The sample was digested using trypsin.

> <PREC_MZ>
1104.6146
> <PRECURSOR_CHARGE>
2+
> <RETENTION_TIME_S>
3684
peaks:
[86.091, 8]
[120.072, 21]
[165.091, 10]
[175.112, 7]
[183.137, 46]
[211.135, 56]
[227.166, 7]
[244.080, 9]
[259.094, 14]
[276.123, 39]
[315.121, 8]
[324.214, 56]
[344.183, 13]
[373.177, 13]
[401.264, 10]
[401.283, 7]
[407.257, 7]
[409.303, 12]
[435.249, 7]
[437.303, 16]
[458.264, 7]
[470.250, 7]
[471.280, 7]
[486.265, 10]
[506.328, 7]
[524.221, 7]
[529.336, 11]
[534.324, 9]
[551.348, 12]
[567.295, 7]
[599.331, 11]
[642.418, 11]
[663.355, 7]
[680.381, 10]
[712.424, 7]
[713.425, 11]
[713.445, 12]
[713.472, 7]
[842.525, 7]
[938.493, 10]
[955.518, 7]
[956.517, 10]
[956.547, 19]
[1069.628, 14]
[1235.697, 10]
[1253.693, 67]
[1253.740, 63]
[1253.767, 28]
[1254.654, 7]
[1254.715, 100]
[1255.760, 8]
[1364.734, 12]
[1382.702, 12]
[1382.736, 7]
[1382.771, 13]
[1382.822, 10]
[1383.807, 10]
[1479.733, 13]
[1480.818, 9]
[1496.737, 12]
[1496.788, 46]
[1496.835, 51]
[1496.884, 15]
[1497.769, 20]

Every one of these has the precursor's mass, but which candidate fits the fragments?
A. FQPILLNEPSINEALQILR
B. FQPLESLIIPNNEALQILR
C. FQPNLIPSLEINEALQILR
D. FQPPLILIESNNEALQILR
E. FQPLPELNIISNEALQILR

A

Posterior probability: 0.99
Marked peaks: [(373.18, "b(3)"), (401.28, "y(3)"), (486.27, "b(4)"), (529.34, "y(4)"), (551.35, "PILLN internal"), (642.42, "y(5)"), (712.42, "b(6)"), (713.47, "y(6)"), (842.53, "y(7)"), (938.49, "b(8)-NH3"), (955.52, "b(8)"), (956.55, "y(8)"), (1069.63, "y(9)"), (1235.70, "y(11)-H2O"), (1253.74, "y(11)"), (1364.73, "y(12)-H2O"), (1382.77, "y(12)"), (1496.79, "y(13)")]